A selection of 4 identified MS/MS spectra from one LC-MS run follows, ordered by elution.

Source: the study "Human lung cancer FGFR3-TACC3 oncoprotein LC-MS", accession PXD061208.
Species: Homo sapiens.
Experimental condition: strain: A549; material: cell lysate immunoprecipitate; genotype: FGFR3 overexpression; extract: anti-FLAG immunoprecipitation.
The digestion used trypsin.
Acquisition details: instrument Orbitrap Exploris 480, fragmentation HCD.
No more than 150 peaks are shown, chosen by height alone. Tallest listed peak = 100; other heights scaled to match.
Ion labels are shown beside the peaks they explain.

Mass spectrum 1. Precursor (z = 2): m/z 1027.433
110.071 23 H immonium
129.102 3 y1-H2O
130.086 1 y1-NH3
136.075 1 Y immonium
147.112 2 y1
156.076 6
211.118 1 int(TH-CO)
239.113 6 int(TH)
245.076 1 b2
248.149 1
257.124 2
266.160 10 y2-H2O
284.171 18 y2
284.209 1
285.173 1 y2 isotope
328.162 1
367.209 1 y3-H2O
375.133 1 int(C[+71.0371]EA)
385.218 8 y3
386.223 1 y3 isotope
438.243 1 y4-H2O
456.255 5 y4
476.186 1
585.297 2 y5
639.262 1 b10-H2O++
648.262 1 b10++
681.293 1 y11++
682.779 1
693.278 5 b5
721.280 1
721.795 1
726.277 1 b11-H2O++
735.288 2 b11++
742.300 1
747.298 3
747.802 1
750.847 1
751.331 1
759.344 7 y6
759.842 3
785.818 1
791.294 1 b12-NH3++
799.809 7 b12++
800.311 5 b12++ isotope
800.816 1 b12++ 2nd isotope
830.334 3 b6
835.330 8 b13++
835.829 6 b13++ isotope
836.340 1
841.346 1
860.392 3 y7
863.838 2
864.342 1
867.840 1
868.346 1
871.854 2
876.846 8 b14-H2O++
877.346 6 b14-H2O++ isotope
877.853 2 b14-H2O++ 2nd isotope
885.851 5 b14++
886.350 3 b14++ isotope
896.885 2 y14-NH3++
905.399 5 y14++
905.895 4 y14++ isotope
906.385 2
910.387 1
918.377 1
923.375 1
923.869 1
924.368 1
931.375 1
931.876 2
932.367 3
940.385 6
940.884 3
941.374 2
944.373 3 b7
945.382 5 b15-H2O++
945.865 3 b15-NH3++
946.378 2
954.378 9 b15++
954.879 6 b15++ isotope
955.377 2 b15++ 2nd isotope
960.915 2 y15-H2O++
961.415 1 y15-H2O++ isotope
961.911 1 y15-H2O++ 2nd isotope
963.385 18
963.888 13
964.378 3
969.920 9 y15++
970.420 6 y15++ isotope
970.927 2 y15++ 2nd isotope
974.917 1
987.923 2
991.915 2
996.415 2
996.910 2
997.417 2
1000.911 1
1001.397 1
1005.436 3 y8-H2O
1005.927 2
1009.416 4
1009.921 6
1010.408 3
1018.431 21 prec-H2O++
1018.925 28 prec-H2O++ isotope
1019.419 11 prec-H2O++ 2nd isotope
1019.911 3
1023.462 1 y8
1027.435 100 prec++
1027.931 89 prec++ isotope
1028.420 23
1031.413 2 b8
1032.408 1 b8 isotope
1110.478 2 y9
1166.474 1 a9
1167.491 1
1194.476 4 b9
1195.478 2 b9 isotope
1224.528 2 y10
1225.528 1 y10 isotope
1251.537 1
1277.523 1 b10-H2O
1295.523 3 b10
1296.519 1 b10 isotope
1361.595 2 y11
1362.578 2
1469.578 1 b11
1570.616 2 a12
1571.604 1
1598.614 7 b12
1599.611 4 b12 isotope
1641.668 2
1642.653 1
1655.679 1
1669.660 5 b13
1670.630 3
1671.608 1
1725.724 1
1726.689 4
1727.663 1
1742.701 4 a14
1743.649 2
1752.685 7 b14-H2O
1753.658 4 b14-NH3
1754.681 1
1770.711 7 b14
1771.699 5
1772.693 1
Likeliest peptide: DEYERHNSYTC[+71.0371]EATHK (prob. 0.90)

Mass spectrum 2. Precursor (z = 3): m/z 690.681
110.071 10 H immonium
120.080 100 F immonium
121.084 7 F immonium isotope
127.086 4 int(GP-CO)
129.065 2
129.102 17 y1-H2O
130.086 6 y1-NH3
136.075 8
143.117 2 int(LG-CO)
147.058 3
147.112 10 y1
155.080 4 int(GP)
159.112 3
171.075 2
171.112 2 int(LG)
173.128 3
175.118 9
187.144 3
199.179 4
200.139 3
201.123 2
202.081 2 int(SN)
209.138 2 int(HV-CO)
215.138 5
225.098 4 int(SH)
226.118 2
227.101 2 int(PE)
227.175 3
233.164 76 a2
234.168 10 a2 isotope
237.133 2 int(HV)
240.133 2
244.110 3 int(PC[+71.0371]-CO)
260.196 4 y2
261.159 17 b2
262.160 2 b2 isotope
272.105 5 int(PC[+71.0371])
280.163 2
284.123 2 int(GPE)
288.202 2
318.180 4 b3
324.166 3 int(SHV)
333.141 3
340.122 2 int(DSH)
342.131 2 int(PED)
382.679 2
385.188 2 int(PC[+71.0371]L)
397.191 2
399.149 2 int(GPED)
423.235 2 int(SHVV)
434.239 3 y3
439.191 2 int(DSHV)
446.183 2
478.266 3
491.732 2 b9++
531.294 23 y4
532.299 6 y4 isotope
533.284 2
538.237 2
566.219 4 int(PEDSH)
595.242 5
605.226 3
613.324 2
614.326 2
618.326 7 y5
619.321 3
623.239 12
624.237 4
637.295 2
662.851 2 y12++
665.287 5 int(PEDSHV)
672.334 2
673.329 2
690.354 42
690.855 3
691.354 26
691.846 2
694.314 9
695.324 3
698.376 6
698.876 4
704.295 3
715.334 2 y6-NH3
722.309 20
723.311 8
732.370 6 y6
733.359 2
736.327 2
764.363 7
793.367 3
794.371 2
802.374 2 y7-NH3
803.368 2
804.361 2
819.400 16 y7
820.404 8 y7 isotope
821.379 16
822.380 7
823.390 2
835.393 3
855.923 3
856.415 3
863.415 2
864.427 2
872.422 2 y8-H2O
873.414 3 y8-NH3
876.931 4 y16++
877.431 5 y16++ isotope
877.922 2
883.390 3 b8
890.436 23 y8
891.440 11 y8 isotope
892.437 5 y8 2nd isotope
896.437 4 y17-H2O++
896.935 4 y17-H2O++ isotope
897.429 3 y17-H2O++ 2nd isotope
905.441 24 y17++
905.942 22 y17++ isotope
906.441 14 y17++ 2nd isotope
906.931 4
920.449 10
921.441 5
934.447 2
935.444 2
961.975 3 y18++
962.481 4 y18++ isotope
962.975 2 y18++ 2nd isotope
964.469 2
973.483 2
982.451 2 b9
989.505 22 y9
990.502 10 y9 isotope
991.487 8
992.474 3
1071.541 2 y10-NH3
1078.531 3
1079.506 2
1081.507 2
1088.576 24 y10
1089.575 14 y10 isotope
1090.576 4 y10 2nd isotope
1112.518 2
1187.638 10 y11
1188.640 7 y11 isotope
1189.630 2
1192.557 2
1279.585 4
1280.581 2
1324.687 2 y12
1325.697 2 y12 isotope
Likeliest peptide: FLGPEDSHVVVASNSPC[+71.0371]LK (prob. 0.90)
From protein: Transducin beta-like protein 3 (TBL3, Q12788)

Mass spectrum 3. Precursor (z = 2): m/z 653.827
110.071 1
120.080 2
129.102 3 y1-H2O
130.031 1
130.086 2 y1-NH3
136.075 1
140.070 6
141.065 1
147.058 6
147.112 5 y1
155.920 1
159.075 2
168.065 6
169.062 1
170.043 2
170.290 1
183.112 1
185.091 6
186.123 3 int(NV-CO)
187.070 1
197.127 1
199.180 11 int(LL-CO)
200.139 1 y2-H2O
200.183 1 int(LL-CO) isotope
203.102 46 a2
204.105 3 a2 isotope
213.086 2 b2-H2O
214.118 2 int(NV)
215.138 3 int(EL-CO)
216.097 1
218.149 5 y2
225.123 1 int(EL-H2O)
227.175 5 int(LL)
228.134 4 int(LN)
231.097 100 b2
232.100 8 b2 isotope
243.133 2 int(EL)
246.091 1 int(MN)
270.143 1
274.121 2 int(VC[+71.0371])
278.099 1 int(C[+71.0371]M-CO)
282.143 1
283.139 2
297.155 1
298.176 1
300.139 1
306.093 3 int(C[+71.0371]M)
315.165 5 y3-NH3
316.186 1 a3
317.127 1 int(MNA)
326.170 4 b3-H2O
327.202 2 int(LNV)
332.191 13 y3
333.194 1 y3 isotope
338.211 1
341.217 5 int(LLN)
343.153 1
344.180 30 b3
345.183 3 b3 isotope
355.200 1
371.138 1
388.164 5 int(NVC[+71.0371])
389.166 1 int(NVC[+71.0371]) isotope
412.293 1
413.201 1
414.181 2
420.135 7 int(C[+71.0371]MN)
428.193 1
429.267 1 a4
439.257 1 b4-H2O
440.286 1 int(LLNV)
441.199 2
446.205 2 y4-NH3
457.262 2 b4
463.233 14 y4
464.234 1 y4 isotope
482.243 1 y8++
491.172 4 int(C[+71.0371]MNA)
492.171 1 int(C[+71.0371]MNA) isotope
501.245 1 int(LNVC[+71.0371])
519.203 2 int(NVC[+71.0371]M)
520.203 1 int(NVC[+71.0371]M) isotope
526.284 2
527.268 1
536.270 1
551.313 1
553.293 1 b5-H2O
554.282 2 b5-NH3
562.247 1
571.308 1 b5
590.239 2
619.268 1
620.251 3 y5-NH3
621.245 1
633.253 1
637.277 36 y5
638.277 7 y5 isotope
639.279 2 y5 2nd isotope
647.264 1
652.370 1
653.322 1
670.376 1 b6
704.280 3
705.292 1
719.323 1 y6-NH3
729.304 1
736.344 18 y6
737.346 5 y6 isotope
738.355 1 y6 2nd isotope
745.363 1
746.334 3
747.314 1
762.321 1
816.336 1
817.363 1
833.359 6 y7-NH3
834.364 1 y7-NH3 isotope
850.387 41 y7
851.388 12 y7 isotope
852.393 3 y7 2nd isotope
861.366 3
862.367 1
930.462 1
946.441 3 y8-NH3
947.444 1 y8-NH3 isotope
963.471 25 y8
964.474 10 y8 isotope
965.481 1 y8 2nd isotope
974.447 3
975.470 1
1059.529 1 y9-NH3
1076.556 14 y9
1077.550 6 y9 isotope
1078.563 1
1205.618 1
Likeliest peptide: TELLNVC[+71.0371]MNAK (prob. 0.90)
From protein: Folate receptor alpha (FOLR1, P15328)

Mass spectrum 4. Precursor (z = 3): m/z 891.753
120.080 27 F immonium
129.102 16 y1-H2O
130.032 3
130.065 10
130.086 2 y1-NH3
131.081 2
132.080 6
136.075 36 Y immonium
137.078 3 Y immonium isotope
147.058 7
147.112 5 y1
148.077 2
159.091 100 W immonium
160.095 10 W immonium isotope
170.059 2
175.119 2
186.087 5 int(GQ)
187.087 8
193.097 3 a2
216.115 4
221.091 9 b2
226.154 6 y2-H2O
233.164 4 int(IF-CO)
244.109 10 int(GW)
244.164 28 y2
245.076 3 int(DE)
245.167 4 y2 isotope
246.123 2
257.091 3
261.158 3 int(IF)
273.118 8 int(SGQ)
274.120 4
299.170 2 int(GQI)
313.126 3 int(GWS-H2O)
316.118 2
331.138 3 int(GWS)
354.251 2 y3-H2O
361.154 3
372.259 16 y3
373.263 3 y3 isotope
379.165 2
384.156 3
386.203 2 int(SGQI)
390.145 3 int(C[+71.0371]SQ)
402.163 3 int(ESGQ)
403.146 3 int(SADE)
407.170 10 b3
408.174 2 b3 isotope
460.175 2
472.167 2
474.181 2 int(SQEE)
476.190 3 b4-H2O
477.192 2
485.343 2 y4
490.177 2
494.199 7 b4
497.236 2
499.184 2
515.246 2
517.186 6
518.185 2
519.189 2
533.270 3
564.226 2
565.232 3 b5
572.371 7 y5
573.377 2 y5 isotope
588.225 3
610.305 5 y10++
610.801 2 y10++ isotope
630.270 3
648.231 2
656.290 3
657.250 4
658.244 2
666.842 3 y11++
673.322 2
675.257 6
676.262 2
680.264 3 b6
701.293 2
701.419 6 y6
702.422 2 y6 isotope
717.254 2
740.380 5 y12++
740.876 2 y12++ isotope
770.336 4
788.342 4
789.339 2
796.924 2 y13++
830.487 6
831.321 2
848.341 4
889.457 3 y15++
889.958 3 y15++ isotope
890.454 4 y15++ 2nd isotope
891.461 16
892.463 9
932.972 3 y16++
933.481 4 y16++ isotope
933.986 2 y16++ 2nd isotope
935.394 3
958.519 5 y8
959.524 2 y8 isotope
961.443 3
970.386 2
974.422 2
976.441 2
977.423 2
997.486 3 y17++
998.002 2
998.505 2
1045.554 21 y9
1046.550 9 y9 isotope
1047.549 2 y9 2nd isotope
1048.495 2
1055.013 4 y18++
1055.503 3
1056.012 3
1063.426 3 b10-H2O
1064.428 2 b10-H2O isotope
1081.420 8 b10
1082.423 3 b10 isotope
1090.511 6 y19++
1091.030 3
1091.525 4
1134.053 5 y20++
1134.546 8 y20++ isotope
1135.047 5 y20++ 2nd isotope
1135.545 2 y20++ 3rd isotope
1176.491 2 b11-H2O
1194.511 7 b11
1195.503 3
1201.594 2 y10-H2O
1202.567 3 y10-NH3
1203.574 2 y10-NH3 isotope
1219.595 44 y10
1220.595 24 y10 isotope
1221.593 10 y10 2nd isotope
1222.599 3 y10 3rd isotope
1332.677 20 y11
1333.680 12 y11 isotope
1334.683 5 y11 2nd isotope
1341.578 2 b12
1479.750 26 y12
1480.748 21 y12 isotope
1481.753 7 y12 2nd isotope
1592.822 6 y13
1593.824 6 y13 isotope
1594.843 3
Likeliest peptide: YGWSADESGQIFIC[+71.0371]SQEESIKPK (prob. 0.90)
From protein: Eukaryotic translation initiation factor 3 subunit K (EIF3K, Q9UBQ5)